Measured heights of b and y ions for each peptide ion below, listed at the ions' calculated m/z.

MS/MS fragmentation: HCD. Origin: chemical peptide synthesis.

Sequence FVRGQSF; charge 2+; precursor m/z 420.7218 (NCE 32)
166.086; 100.0 y1
247.144; 4.0 b2
253.118; 29.0 y2
403.245; 13.0 b3
460.267; 14.0 b4
588.325; 52.0 b5
594.299; 41.0 y5
675.357; 38.0 b6
693.368; 29.0 y6

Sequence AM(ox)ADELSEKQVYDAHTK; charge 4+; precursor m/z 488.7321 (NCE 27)
147.113; 7.7 y1
193.113; 9.9 y3^2
219.080; 42.8 b2
228.632; 33.0 y4^2
248.160; 20.9 y2
286.145; 7.7 y5^2
290.117; 9.9 b3
367.677; 15.4 y6^2
385.219; 17.6 y3
405.144; 9.9 b4
417.211; 3.3 y7^2
435.886; 8.8 y11^3
456.257; 37.4 y4
473.581; 12.1 y12^3
516.595; 3.3 y13^3
534.186; 35.2 b5
545.288; 17.6 y9^2
554.937; 16.5 y14^3
560.253; 19.8 b10^2
571.283; 95.6 y5
578.616; 29.7 y15^3
609.809; 23.1 y10^2
627.628; 13.2 y16^3
647.271; 9.9 b6
653.325; 100.0 y11^2
709.867; 45.0 y12^2
734.347; 73.6 y6
774.389; 38.5 y13^2
831.902; 27.5 y14^2
833.415; 23.1 y7
961.474; 11.0 y8
991.440; 7.7 b9
1119.499; 3.3 b10

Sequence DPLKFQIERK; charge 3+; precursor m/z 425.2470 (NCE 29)
147.113; 4.2 y1
152.111; 4.2 y2^2
213.087; 12.5 b2
273.174; 4.2 y4^2
303.214; 6.2 y2
326.171; 4.2 b3
337.203; 2.1 y5^2
410.737; 25.0 y6^2
432.257; 22.9 y3
474.785; 52.1 y7^2
531.327; 100.0 y8^2
545.341; 25.0 y4
579.853; 33.3 y9^2
673.399; 10.4 y5
729.393; 4.2 b6
820.468; 22.9 y6

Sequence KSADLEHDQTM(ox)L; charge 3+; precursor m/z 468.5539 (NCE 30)
132.102; 66.7 y1
216.134; 6.7 b2
279.137; 15.6 y2
380.185; 4.4 y3
391.196; 4.4 b7^2
402.198; 33.3 b4
448.709; 28.9 b8^2
512.738; 88.9 b9^2
515.282; 13.3 b5
563.262; 100.0 b10^2
636.780; 28.9 b11^2
644.325; 15.6 b6
781.384; 8.9 b7
896.411; 20.0 b8
1024.469; 6.7 b9

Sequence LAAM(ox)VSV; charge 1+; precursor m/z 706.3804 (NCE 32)
185.128; 18.0 b2
205.118; 4.0 y2
256.166; 66.0 b3
304.187; 6.0 y3
403.201; 100.0 b4
451.222; 10.0 y4
502.269; 22.0 b5
522.259; 5.0 y5
589.301; 6.0 b6

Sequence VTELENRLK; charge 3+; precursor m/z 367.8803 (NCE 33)
147.113; 39.0 y1
201.123; 16.0 b2
260.197; 7.0 y2
265.674; 5.0 y4^2
330.195; 5.0 y5^2
386.737; 27.0 y6^2
416.298; 9.0 y3
443.250; 2.0 b4
451.259; 6.0 y7^2
501.783; 11.0 y8^2
530.341; 65.0 y4
659.383; 88.0 y5
772.468; 100.0 y6
901.510; 11.0 y7

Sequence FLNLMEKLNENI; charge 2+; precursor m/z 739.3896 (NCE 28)
132.102; 6.0 y1
246.145; 35.0 y2
261.160; 68.0 b2
375.203; 96.0 b3
488.287; 28.0 b4
602.314; 7.0 y5
616.821; 12.0 b10^2
619.327; 10.0 b5
673.842; 12.0 b11^2
730.409; 27.0 y6
748.370; 7.0 b6
859.452; 64.0 y7
989.549; 24.0 b8
990.492; 100.0 y8
1103.592; 50.0 b9
1217.620; 65.0 y10
1232.634; 32.0 b10
1330.703; 9.0 y11
1346.677; 10.0 b11

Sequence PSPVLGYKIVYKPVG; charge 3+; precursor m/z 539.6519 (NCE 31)
175.108; 3.0 y2
185.092; 65.0 b2
272.160; 98.0 y3
282.145; 1.0 b3
381.213; 11.0 b4
388.239; 1.0 y7^2
400.255; 15.0 y4
452.287; 6.0 y8^2
478.284; 37.0 b9^2
494.297; 8.0 b5
527.818; 1.0 b10^2
551.319; 8.0 b6
562.329; 10.0 y10^2
563.319; 21.0 y5
618.871; 23.0 y11^2
662.387; 22.0 y6
668.405; 10.0 y12^2
673.398; 6.0 b12^2
714.382; 11.0 b7
716.932; 100.0 y13^2
760.448; 35.0 y14^2
775.471; 15.0 y7
842.477; 5.0 b8
903.566; 4.0 y8
1054.630; 1.0 b10
1066.630; 2.0 y9
1123.651; 6.0 y10
1236.735; 3.0 y11